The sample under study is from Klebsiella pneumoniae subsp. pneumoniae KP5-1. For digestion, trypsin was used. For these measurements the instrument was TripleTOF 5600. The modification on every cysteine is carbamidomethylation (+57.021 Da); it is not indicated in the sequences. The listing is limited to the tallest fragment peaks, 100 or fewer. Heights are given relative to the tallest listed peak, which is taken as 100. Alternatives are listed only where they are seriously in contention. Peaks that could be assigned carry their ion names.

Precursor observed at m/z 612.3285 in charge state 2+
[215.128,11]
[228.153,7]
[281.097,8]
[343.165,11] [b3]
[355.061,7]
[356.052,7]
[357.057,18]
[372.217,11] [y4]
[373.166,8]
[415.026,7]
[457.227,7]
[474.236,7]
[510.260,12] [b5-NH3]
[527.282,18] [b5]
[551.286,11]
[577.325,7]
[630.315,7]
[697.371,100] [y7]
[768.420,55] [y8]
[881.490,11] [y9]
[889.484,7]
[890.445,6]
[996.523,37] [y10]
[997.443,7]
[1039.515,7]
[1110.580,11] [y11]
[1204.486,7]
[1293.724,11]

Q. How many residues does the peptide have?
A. It has 12 residues.

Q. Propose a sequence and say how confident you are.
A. INDLAPIDGPAK (very strong)

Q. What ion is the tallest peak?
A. The signal at m/z 697.371 corresponds to y7, namely the last 7 residues (PIDGPAK), charge 1+.